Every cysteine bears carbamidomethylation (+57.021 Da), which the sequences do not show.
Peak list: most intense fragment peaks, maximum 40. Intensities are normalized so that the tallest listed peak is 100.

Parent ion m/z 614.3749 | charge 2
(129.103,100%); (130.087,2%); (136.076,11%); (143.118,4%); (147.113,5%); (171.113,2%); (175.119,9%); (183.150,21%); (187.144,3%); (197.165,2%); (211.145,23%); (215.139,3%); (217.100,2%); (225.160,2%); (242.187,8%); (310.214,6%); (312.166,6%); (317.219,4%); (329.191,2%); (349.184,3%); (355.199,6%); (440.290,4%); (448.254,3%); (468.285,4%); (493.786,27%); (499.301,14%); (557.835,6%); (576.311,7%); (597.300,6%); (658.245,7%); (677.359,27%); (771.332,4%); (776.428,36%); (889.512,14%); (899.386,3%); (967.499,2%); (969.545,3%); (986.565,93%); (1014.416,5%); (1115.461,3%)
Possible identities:
#1 LKPLVTQVSSR - firm, 99%
Chemical formula: C54H98N16O16; Theoretical neutral mass: 1226.7347 Da; Mass error: +0.5 ppm; Matched intensity: 59%; Bonds covered: 9 of 10; Neutral mass: 1226.735 Da; Residues whose order the peaks leave open: none
Explained peaks:
y1: 175.119
PL-CO internal: 183.150
PL internal: 211.145
b2-NH3: 225.160
b2: 242.187
PLV internal: 310.214
y3: 349.184
b8 2+: 440.290
y4: 448.254
y9 2+: 493.786
y10 2+: 557.835
y5: 576.311
y6: 677.359
y7: 776.428
y8: 889.512
y9-NH3: 969.545
y9: 986.565
Probable co-eluting peptide: ITDQIYCCR (2+, m/z 614.78): b2 215.139, y4 658.245, y5 771.332, y6 899.386, y7 1014.416, y8 1115.461

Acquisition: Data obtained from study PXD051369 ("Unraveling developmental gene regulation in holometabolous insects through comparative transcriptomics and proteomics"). The analysed material came from Bombyx mori. Conditions of this sample: material: whole animal; time: pupa, day 3 post-pupation; stage: pupa. Cleaved with trypsin. Mass spectrometer Orbitrap Exploris 480, fragmentation HCD.